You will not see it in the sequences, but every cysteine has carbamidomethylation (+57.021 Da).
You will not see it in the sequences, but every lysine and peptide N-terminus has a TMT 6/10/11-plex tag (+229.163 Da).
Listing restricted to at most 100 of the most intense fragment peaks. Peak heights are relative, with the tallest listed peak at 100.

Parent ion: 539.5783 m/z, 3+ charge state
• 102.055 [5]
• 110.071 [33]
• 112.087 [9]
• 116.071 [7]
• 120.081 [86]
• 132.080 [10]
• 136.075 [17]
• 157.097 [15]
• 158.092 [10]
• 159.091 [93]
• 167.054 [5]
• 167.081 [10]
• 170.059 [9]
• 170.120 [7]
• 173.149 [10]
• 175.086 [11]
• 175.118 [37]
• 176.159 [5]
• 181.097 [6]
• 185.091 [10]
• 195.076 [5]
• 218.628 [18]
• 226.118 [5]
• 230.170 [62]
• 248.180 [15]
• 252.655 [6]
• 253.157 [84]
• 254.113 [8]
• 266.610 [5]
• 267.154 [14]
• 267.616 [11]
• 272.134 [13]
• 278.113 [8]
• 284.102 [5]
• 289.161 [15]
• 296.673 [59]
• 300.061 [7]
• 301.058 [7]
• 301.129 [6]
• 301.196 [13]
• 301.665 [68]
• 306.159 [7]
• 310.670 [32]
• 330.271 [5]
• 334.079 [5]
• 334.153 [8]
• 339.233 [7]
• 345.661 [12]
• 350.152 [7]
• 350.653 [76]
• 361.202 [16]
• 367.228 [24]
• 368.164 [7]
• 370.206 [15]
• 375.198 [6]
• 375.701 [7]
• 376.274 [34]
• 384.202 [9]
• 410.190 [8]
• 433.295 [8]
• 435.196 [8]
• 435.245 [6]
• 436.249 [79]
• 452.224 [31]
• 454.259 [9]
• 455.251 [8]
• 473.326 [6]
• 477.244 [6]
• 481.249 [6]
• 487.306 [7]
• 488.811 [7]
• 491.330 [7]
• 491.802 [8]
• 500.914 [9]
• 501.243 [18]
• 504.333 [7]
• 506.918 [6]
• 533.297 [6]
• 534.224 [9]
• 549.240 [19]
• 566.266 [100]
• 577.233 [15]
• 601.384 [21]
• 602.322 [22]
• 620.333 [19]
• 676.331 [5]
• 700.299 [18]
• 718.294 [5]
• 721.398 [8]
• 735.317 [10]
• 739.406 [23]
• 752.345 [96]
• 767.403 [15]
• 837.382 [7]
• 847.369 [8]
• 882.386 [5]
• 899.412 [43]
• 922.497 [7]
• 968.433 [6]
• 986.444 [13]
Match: HS(ph)PSFWNYNR
Est. probability: 99%
Runners-up: -
Share of listed intensity explained: 62% | Bond coverage: 9 of 9 | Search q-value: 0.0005 | Protein: Transmembrane protein 209 isoform X1 (tmem209, A0AC58J6S1) | Organism: Danio rerio | Neutral mass: 1615.713 Da
Labelled peaks:
  175.118 y1
  289.161 y2
  452.224 y3
  566.266 y4
  752.345 y5
  899.412 y6
  986.444 y7
  367.228 b1
  534.224 b2
  267.616 b2++
  158.092 y1-NH3
  272.134 y2-NH3
  435.196 y3-NH3
  549.240 y4-NH3
  735.317 y5-NH3
  368.164 y5-NH3++
  882.386 y6-NH3
  968.433 y7-H2O
  436.249 b2-H3PO4
  218.628 b2-H3PO4++
  533.297 b3-H3PO4
  267.154 b3-H3PO4++
  620.333 b4-H3PO4
  700.299 b4-H2O
  310.670 b4-H3PO4++
  350.653 b4-H2O++
  767.403 b5-H3PO4
  847.369 b5-H2O
  384.202 b5-H3PO4++
  477.244 b6-H3PO4++
  339.233 a1
  506.918 prec-H3PO4+++
  157.097 int. PS-CO
  167.081 int. PS-H2O
  185.091 int. PS
  278.113 int. NY
  301.129 int. WN
  306.159 int. FW-CO
  334.153 int. FW
  110.071 imm. H
  112.087 imm. R-NH3
  120.081 imm. F
  136.075 imm. Y
  159.091 imm. W
  230.170 intact tag

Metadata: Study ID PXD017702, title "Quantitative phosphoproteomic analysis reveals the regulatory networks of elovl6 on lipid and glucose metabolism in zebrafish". Taxon: Danio rerio. For digestion, trypsin was used. MS instrument: Q Exactive Plus | fragmentation: HCD.